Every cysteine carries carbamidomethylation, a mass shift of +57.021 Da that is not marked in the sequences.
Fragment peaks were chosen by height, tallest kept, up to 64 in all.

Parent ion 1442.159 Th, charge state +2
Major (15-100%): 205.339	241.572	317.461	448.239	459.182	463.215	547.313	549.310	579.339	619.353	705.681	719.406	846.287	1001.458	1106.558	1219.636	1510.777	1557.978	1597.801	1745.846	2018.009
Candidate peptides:
#1 EMTNNEFATTFSGSFLSNWTAVSDVK | fairly high, 90%
Modified residues: none
Molecular formula: C127H187N31O44S
Monoisotopic mass: 2882.3069 Da
Bond coverage: 8 of 25
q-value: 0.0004
Residues whose order the peaks leave open: E1-F7, A8-F11, G13-F15, S17-W19, T20-A21, S23-K26
Ions assigned:
- 448.24: y4
- 547.31: y5
- 719.41: y7
- 1106.56: y10
- 1219.64: y11
- 1510.78: y14
- 1597.80: y15
- 2018.01: y19

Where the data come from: The sample was digested using trypsin. Fragmentation technique: HCD.